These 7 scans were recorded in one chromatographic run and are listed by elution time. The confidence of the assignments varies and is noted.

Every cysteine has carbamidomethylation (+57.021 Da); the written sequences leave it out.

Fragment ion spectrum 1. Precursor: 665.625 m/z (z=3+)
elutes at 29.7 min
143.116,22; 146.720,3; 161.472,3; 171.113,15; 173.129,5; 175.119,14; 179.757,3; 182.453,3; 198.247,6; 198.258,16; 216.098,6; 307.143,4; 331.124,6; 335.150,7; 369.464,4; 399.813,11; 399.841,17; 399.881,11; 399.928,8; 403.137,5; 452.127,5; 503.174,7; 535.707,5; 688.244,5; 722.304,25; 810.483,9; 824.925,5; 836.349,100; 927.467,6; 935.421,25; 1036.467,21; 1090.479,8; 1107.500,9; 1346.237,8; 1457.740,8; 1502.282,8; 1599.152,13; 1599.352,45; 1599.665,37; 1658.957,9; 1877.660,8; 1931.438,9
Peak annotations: 175.119 y1 | 335.150 y2 | 722.304 y5 | 836.349 y6 | 935.421 y7 | 1036.467 y8 | 1107.500 y9 | 171.113 b2 | 1090.479 y9-NH3 | 143.116 a2 | 216.098 internal TN | 331.124 internal TND | 403.137 internal NCQ
Proposed peptides:
  AVTNDGDSQATVNCQVCR: 0.90
Modifications: only the fixed ones
Taxon: Schistosoma mansoni
Precursor neutral mass: 1993.853 Da
Order not shown by the fragments: A1-V2, T3-Q9, C14-V16

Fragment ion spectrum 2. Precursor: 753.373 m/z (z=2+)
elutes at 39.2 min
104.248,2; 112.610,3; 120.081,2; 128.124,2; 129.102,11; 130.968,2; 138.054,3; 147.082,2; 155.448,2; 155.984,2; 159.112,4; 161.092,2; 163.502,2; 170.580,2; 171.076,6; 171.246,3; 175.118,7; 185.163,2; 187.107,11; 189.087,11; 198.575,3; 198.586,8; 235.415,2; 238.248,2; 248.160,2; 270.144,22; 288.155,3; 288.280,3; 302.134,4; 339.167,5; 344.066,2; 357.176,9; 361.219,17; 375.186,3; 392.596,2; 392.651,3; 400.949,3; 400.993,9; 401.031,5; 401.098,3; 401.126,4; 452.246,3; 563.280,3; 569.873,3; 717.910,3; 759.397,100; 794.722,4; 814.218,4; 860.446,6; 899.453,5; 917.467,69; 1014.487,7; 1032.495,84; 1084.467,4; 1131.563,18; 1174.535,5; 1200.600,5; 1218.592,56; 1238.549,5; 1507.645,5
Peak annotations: 175.118 y1 | 361.219 y3 | 563.280 y5 | 759.397 y7 | 860.446 y8 | 917.467 y9 | 1032.495 y10 | 1131.563 y11 | 1218.592 y12 | 189.087 b2 | 288.155 b3 | 375.186 b4 | 899.453 y9-H2O | 1014.487 y10-H2O | 171.076 b2-H2O | 270.144 b3-H2O | 357.176 b4-H2O | 161.092 a2 | 159.112 internal SV-CO | 187.107 internal SV | 302.134 internal SVD
Proposed peptides:
  TSVSVDGTPVSDSVR: 0.99
Modifications: none
Taxon: Schistosoma mansoni
Precursor neutral mass: 1504.731 Da
Order not shown by the fragments: T1-S2, P9-V10, S11-D12, S13-V14

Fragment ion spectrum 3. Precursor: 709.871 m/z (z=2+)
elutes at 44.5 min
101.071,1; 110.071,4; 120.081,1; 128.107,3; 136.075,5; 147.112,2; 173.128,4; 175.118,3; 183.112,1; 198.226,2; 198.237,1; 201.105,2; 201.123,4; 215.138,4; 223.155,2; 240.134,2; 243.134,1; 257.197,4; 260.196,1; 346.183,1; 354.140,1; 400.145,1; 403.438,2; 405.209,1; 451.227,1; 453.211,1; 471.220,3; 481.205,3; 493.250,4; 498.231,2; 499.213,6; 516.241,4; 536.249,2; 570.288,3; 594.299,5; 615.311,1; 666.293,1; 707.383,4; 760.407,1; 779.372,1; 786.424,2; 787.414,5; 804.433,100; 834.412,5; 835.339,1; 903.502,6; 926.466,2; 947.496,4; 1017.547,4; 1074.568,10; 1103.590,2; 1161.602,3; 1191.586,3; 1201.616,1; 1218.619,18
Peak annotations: 175.118 y1 | 346.183 y3 | 493.250 y4 | 594.299 y5 | 707.383 y6 | 804.433 y7 | 903.502 y8 | 1017.547 y9 | 1074.568 y10 | 1161.602 y11 | 1218.619 y12 | 201.123 b2 | 516.241 b6 | 615.311 b7 | 786.424 y7-H2O | 787.414 y7-NH3 | 183.112 b2-H2O | 240.134 b3-H2O | 498.231 b6-H2O | 499.213 b6-NH3 | 173.128 a2 | 215.138 internal LT | 120.081 immonium F
Proposed peptides:
  VTGSGNVPLTFGNR: 0.99
Modifications: none
Taxon: Schistosoma mansoni
Precursor neutral mass: 1417.727 Da
Order not shown by the fragments: V1-T2, G12-N13
Apparently also in the isolation window: EGQGVIGLQMGSNK, 2+, precursor 709.36. Ions: 147.112 y1 | 405.209 y4 | 471.220 b5 | 536.249 y5 | 834.412 y8 | 947.496 y9 | 1103.590 y11

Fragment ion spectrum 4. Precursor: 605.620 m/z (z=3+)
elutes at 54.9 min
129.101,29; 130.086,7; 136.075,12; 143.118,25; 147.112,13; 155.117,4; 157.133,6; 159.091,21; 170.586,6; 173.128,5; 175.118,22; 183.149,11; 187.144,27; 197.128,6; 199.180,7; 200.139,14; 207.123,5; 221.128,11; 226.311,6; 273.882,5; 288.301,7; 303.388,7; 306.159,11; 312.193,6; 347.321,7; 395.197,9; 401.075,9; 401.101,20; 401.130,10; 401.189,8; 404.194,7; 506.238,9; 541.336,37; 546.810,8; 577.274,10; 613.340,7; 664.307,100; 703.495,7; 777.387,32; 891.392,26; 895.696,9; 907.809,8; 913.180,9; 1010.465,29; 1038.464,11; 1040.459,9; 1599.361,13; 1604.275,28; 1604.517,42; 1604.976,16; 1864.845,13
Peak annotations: 175.118 y1 | 306.159 y2 | 506.238 y4 | 577.274 y5 | 664.307 y6 | 777.387 y7 | 891.392 b8 | 1038.464 b9 | 221.128 a2 | 1010.465 a9
Proposed peptides:
  TFDREGQGFISAAEMR: 0.90
Modifications: none
Precursor neutral mass: 1813.838 Da
Order not shown by the fragments: T1-G8, A13-E14

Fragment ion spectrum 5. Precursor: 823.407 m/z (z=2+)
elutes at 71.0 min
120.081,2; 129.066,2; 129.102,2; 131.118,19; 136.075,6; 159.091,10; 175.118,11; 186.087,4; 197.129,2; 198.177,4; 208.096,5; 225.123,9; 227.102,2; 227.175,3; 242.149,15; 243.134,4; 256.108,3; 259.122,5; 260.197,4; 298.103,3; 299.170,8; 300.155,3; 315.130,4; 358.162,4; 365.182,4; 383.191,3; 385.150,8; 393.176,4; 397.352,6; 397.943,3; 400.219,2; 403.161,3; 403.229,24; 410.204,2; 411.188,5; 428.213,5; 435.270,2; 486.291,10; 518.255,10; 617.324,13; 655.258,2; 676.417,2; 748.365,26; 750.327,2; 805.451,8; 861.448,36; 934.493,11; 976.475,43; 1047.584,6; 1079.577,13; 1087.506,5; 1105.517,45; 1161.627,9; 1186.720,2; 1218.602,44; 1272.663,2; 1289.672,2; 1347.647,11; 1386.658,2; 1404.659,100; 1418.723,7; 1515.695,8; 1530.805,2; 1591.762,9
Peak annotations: 175.118 y1 | 403.229 y3 | 518.255 y4 | 617.324 y5 | 748.365 y6 | 861.448 y7 | 976.475 y8 | 1105.517 y9 | 1218.602 y10 | 1347.647 y11 | 1404.659 y12 | 242.149 b2 | 299.170 b3 | 428.213 b4 | 1087.506 y9-H2O | 1386.658 y12-H2O | 1515.695 y13-NH3 | 225.123 b2-NH3 | 410.204 b4-H2O | 411.188 b4-NH3 | 400.219 a4 | 186.087 internal QG | 243.134 internal EL | 300.155 internal GEL | 315.130 internal QGE | 358.162 internal LED
Proposed peptides:
  LQGELEDLMVDVER: 0.99
Modifications: none
Precursor neutral mass: 1644.799 Da
Order not shown by the fragments: L1-Q2, V12-E13
Apparently also in the isolation window: LLEQNLEEQLFLR, 2+, precursor 822.95. Ions: 227.175 b2 | 435.270 y3 | 676.417 y5 | 805.451 y6 | 934.493 y7 | 1047.584 y8 | 1161.627 y9 | 1418.723 y11

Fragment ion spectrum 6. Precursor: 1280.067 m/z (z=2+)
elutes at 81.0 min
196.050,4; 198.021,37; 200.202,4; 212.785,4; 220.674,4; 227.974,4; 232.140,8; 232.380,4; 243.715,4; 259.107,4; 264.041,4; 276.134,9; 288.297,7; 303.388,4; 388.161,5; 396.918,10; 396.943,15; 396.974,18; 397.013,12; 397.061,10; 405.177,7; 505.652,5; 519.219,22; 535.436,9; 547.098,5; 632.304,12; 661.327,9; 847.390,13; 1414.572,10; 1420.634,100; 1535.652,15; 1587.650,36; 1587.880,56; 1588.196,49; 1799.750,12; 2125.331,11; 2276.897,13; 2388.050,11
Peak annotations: 232.140 y2 | 661.327 y6 | 847.390 y8 | 1420.634 y13 | 1535.652 y14 | 1799.750 y16 | 405.177 b3 | 519.219 b4 | 632.304 b5 | 259.107 b2-H2O
Proposed peptides:
  [Acetyl]-SFQNLQTYDPFAEEGESNVEGR: 0.90
Modifications: acetylation on the N-terminus
Taxon: Schistosoma mansoni
Precursor neutral mass: 2558.119 Da
Order not shown by the fragments: S1-Q3, T7-Y8, P10-E14, G15-E16, S17-E20, G21-R22

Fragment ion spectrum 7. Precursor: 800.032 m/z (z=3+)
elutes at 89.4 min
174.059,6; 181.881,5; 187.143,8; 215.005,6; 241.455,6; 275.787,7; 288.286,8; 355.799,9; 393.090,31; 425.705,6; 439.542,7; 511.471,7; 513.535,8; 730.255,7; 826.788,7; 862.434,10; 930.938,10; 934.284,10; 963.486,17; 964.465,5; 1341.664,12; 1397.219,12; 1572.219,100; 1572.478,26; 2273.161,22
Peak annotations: 862.434 y8 | 963.486 y9 | 174.059 b1
Proposed peptides:
  [Acetyl]-MDPSVIENFCSITGTSEIEAR: 0.60
Precursor neutral mass: 2397.074 Da

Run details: The sample was sourced from Schistosoma mansoni. Experimental condition: material: esophageal fragment of adult worm; time: adult, 45 days after mouse infection. Digested with trypsin. Instrument used: Q Exactive HF.